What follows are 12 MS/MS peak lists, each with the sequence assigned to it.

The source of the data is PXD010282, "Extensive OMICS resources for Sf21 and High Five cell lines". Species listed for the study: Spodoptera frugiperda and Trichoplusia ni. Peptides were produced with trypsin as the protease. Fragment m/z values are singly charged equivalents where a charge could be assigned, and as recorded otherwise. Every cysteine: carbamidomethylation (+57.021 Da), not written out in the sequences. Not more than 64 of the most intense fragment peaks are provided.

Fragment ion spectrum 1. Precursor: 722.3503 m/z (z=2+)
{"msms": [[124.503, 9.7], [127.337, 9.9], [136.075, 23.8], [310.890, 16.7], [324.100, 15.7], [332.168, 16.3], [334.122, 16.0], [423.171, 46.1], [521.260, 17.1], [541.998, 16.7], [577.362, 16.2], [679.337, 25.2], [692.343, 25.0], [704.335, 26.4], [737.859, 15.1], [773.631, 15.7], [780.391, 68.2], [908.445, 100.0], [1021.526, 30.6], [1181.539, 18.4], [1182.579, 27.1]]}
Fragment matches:
* 908.445 = y9
* 780.391 = y8
* 423.171 = b3
* 1021.526 = y10
* 679.337 = y7
* 136.075 = Imm-Y
* 324.100 = YC internal
Peptide matches:
1. VYCIQTSAGTSTR	99%
Observed mass: 1442.686 Da

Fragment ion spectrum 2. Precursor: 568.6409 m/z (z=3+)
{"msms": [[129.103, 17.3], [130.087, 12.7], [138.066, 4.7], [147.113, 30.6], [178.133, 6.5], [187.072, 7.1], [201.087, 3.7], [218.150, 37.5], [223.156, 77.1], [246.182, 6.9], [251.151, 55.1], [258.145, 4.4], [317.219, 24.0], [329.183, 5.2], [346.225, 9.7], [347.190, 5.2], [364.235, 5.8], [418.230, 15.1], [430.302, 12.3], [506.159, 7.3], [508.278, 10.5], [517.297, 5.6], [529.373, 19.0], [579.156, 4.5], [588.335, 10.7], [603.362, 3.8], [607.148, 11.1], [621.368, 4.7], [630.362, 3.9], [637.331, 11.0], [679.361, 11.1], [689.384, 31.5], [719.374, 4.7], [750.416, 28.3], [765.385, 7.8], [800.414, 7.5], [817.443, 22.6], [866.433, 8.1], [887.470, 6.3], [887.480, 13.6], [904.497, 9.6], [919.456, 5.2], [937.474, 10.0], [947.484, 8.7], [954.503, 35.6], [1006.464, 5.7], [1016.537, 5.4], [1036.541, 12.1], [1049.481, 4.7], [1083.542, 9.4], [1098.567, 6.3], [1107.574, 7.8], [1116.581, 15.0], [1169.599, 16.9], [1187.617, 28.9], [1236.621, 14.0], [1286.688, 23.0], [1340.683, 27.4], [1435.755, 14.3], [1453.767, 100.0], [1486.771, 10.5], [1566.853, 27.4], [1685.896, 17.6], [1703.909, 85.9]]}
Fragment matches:
* 1453.767 = y14
* 1703.909 = parent
* 223.156 = a2
* 251.151 = b2
* 218.150 = y2
* 954.503 = y9
* 689.384 = y7
* 147.113 = y1
* 1187.617 = b11
* 750.416 = b7
* 1340.683 = y13
* 1566.853 = y15
* 1286.688 = b12
* 817.443 = y8
* 129.103 = y1-H2O
* 1169.599 = b11-H2O
* 418.230 = y4
* 1116.581 = b10
* 1435.755 = y14-H2O
* 130.087 = y1-NH3
* 679.361 = b13²⁺
* 588.335 = y6
* 1486.771 = b14
* 937.474 = y9-NH3
* 346.225 = b3-H2O
* 1083.542 = y10
* 800.414 = y8-NH3
* 887.470 = b8
* 1098.567 = b10-H2O
* 364.235 = b3
* 517.297 = y5
* 347.190 = y3
* 329.183 = y3-H2O
* 621.368 = b6
* 258.145 = LGS internal
* 603.362 = b6-H2O
* 201.087 = AE internal
Peptide matches:
1. HILGSIEHQTAVAEAK	99%
Observed mass: 1702.901 Da

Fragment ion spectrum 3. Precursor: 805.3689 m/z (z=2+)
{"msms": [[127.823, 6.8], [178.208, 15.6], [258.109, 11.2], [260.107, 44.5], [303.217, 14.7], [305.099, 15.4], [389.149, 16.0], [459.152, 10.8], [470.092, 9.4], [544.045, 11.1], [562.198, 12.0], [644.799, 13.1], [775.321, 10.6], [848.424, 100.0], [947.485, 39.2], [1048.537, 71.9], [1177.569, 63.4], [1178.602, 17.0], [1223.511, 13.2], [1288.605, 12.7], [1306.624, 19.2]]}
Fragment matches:
* 848.424 = y7
* 1048.537 = y9
* 1177.569 = y10
* 260.107 = MQ internal
* 947.485 = y8
* 389.149 = MQE internal
* 305.099 = b2
* 303.217 = y2
* 644.799 = y11-NH3²⁺
* 1288.605 = y11-NH3
* 562.198 = b4
* 258.109 = QE internal
Peptide matches:
1. (ac)-MMQETVTNTNDRK	99%
Observed mass: 1608.723 Da

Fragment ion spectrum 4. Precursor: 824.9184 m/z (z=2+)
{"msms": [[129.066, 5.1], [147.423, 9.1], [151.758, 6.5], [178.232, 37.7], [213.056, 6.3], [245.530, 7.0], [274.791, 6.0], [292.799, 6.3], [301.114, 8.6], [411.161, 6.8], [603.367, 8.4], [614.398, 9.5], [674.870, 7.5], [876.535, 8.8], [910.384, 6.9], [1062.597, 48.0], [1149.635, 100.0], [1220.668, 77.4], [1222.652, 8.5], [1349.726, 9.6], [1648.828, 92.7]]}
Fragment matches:
* 1149.635 = y10
* 1648.828 = parent
* 1220.668 = y11
* 1062.597 = y9
* 614.398 = y5
* 876.535 = y7
* 301.114 = b4
* 674.870 = y13²⁺
* 411.161 = b6-H2O
* 129.066 = b2
Peptide matches:
1. GAGDGAASGEYVRPLTK	90%
Observed mass: 1647.822 Da

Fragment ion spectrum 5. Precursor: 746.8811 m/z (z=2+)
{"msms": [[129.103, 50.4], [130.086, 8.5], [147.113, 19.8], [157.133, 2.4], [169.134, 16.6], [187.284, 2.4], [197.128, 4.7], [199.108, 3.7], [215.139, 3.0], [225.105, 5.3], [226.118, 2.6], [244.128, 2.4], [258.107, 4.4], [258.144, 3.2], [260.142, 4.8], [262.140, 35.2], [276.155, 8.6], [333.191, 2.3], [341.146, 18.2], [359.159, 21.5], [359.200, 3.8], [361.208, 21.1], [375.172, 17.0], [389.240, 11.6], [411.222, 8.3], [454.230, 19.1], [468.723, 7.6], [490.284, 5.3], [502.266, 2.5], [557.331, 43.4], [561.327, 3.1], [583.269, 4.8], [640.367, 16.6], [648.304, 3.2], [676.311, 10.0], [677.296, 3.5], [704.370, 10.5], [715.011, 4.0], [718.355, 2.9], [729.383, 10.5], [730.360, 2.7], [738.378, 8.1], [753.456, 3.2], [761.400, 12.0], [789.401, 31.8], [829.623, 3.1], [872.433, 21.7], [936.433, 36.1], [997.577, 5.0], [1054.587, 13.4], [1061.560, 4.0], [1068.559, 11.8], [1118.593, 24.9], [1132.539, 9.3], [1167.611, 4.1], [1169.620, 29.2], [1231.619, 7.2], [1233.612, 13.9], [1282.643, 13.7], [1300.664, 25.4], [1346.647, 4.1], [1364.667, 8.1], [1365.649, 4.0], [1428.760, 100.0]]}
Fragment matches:
* 129.103 = y1-H2O
* 557.331 = y5
* 936.433 = b8
* 262.140 = y2
* 789.401 = b7
* 1169.620 = y11-CH4SO
* 1300.664 = y12-CH4SO
* 1118.593 = y10
* 872.433 = b8-CH4SO
* 361.208 = y3
* 147.113 = y1
* 375.172 = b3
* 640.367 = y6-CH4SO
* 1233.612 = y11
* 1282.643 = b12-CH4SO
* 1054.587 = y10-CH4SO
* 761.400 = a7
* 1068.559 = b10-CH4SO
* 704.370 = y6
* 676.311 = b6
* 1132.539 = b10
* 130.086 = y1-NH3
* 411.222 = PVVD internal
* 738.378 = parent-NH3²⁺
* 1364.667 = y12
* 468.723 = b8²⁺
* 1231.619 = b11
* 997.577 = y9-CH4SO
* 260.142 = b2
* 1346.647 = b12
* 1061.560 = y9
* 753.456 = y7-CH4SO
* 244.128 = y2-H2O
Peptide matches:
1. KMDGPFIM(ox)PVVDK	99%
Observed mass: 1491.748 Da

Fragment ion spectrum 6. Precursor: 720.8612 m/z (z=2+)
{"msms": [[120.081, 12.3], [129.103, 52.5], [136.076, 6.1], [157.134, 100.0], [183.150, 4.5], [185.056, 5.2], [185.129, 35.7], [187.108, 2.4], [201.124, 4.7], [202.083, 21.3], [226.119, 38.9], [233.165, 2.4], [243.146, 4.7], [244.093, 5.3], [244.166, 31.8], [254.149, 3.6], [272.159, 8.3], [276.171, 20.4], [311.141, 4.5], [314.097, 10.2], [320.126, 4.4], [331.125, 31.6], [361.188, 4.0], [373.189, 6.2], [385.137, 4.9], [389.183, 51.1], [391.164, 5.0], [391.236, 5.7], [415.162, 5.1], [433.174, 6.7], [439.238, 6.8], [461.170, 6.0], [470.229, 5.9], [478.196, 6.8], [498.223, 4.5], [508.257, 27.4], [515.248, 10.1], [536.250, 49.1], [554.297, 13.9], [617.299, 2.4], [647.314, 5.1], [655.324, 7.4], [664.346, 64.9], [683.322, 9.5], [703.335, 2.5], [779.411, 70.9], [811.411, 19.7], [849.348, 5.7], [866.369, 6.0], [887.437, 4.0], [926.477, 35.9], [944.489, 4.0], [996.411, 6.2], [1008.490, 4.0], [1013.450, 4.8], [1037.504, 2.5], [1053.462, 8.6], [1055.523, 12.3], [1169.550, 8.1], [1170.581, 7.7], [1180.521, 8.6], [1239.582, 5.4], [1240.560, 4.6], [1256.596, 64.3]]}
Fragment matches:
* 157.134 = a2
* 779.411 = y6
* 664.346 = PQYFK internal
* 1256.596 = y10
* 389.183 = PQY internal
* 536.250 = FPQY internal
* 226.119 = PQ internal
* 926.477 = y7
* 185.129 = b2
* 244.166 = y2
* 331.125 = SNE internal
* 202.083 = SN internal
* 276.171 = FK internal
* 554.297 = y4
* 1055.523 = y8
* 120.081 = Imm-F
* 515.248 = b5
* 1180.521 = b10-NH3
* 272.159 = b3
* 1169.550 = y9
* 478.196 = SNEF internal
* 373.189 = FPQ internal
* 136.076 = Imm-Y
* 391.236 = y3
* 1239.582 = y10-NH3
* 244.093 = NE internal
* 391.164 = NEF internal
* 201.124 = IS internal
* 498.223 = b5-NH3
* 311.141 = YF internal
* 887.437 = b8
* 254.149 = b3-H2O
* 1037.504 = y8-H2O
Peptide matches:
1. AISNEFPQYFKP	99%
Observed mass: 1439.708 Da

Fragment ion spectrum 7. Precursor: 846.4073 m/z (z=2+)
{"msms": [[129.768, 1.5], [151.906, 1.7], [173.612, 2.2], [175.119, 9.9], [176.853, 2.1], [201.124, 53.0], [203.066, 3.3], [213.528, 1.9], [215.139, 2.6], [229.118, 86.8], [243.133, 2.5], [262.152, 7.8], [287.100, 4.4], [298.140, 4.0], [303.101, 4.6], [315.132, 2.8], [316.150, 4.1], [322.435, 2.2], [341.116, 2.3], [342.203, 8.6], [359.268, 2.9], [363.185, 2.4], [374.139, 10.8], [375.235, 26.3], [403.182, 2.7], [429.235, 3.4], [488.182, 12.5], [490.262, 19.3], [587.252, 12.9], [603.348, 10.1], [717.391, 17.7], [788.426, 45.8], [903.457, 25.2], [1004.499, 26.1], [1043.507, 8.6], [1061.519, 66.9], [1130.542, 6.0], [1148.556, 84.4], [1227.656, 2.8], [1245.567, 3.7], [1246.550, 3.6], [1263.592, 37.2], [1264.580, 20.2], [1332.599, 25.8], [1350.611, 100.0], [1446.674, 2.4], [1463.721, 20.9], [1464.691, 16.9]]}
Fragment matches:
* 1350.611 = y13
* 229.118 = b2
* 1148.556 = y11
* 1061.519 = y10
* 201.124 = a2
* 788.426 = y7
* 1263.592 = y12
* 375.235 = y3
* 1004.499 = y9
* 1332.599 = y13-H2O
* 903.457 = y8
* 490.262 = y4
* 717.391 = y6
* 603.348 = y5
* 175.119 = y1
* 1043.507 = y10-H2O
* 342.203 = b3
* 262.152 = y2
* 1130.542 = y11-H2O
* 316.150 = LSD internal
* 298.140 = LSD-H2O internal
* 1245.567 = y12-H2O
* 1246.550 = y12-NH3
* 429.235 = b4
* 203.066 = SD internal
* 403.182 = LSDS internal
* 215.139 = EL-CO internal
* 243.133 = EL internal
* 1446.674 = y14-NH3
Peptide matches:
1. VELSDSGTDANLDLSR	99%
Observed mass: 1690.800 Da

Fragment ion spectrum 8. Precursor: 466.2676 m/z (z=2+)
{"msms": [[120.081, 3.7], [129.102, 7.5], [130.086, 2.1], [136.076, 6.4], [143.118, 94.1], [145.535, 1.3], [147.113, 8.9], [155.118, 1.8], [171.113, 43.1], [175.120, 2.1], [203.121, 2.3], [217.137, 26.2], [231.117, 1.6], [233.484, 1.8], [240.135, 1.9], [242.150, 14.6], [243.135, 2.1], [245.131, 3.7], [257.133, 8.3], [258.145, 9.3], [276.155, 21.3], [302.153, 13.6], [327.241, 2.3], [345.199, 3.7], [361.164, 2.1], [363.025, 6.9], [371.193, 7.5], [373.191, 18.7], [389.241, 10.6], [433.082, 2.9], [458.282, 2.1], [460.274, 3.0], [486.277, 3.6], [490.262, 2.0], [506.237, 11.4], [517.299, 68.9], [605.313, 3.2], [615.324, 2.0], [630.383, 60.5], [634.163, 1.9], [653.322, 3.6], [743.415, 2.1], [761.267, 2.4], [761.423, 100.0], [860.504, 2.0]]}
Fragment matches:
* 761.423 = y7
* 143.118 = a2
* 517.299 = y5
* 630.383 = y6
* 171.113 = b2
* 217.137 = MI-CO internal
* 276.155 = y2
* 373.191 = MIGA internal
* 242.150 = IGA internal
* 302.153 = b3
* 389.241 = y3
* 258.145 = y2-H2O
* 147.113 = y1
* 129.102 = y1-H2O
* 371.193 = GAIE internal
* 245.131 = MI internal
* 460.274 = y4
* 203.121 = VM-CO internal
* 243.135 = IE internal
* 130.086 = y1-NH3
* 743.415 = y7-H2O
* 860.504 = y8
* 231.117 = VM internal
Peptide matches:
1. AVMIGAIEK	99%
Observed mass: 930.521 Da

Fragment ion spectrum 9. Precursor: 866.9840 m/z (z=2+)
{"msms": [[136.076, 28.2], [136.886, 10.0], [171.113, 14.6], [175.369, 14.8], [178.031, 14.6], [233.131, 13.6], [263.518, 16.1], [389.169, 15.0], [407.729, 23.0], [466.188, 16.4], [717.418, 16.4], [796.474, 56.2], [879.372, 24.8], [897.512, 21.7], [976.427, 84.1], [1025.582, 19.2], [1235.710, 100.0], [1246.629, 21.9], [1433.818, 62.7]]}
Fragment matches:
* 1235.710 = y11
* 1433.818 = y13
* 796.474 = y7
* 897.512 = y8
* 1025.582 = y9
* 717.418 = y13²⁺
* 171.113 = a2
Peptide matches:
1. TPTPTPLQTPLQSPVR	90%
Observed mass: 1731.953 Da

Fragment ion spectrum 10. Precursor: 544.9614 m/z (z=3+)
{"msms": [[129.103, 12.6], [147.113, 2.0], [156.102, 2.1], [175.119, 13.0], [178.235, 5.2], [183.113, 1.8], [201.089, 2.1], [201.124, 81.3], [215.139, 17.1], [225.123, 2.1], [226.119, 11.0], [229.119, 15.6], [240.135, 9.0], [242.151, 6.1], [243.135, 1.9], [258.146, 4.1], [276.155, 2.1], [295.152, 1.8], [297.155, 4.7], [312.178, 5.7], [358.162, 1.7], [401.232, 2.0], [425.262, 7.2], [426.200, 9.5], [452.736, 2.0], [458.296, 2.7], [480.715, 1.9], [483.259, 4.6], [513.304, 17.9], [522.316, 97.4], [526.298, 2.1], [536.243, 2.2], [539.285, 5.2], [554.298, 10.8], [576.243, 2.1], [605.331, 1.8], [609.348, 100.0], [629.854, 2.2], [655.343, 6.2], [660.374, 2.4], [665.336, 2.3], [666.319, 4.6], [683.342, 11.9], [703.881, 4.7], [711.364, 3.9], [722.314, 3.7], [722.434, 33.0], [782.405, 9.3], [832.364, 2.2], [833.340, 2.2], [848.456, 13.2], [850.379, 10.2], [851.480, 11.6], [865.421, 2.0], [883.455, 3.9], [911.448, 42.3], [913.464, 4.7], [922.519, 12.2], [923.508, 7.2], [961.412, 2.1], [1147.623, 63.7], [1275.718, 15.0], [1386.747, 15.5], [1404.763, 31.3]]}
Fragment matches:
* 609.348 = y5
* 522.316 = y4
* 201.124 = a2
* 1147.623 = y10
* 911.448 = b8
* 722.434 = y6
* 1404.763 = y12
* 215.139 = IE-CO internal
* 229.119 = b2
* 1386.747 = y12-H2O
* 1275.718 = y11
* 175.119 = y1
* 922.519 = y8
* 851.480 = y7
* 226.119 = PQ internal
* 426.200 = PQAE internal
* 782.405 = b7
* 240.135 = EK-H2O internal
* 425.262 = y3
* 312.178 = y2
* 539.285 = parent-NH3³⁺
* 297.155 = PQA internal
* 483.259 = EKPQ internal
* 258.146 = EK internal
* 883.455 = a8
* 711.364 = b6
* 629.854 = y11-NH3²⁺
* 201.089 = AE internal
* 225.123 = IE-H2O internal
* 243.135 = IE internal
* 295.152 = y2-NH3
* 358.162 = b3
Peptide matches:
1. DIEKPQAEISPIHR	99%
Observed mass: 1631.862 Da

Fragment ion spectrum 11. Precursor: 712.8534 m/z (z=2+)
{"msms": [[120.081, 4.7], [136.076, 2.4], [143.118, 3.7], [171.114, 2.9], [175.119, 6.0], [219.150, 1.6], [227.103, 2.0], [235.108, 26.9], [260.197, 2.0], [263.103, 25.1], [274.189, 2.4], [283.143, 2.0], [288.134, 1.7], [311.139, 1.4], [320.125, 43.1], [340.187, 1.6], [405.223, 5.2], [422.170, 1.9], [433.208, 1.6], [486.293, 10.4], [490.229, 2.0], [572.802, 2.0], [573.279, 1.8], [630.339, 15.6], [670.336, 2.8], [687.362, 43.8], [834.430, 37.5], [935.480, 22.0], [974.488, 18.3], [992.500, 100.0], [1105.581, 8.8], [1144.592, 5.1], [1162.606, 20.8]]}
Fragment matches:
* 992.500 = y9
* 687.362 = y6
* 320.125 = b3
* 834.430 = y7
* 235.108 = a2
* 263.103 = b2
* 935.480 = y8
* 1162.606 = y11
* 974.488 = y9-H2O
* 630.339 = y5
* 1105.581 = y10
* 175.119 = y1
* 1144.592 = y11-H2O
* 120.081 = Imm-F
* 143.118 = GL-CO internal
* 171.114 = GL internal
* 670.336 = y6-NH3
* 274.189 = y2
* 572.802 = y11-H2O²⁺
* 490.229 = b5
* 283.143 = GPQ internal
* 433.208 = b4
Peptide matches:
1. DFGLGTFGPQMVR	99%
Observed mass: 1423.692 Da

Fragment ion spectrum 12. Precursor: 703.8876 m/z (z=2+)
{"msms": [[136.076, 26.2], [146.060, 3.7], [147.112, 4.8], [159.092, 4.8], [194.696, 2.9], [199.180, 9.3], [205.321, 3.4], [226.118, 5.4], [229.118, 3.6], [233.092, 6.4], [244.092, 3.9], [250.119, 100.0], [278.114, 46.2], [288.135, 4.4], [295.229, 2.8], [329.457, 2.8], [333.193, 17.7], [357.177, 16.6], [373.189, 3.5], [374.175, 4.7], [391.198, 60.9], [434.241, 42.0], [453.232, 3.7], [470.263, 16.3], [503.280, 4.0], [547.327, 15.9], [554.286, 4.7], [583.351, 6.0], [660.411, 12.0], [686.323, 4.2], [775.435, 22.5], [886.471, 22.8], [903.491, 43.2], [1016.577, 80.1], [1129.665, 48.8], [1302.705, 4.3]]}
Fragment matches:
* 250.119 = a2
* 1016.577 = y8
* 391.198 = b3
* 1129.665 = y9
* 278.114 = b2
* 903.491 = y7
* 434.241 = y3
* 136.076 = Imm-Y
* 886.471 = y7-NH3
* 775.435 = y6
* 333.193 = y2
* 357.177 = IQD internal
* 470.263 = LIQD internal
* 547.327 = y4
* 660.411 = y5
* 147.112 = y1
* 159.092 = Imm-W
* 374.175 = b3-NH3
* 288.135 = TW internal
* 244.092 = QD internal
* 229.118 = DL internal
* 373.189 = b3-H2O
Peptide matches:
1. NYLIQDLITWK	99%
Observed mass: 1405.761 Da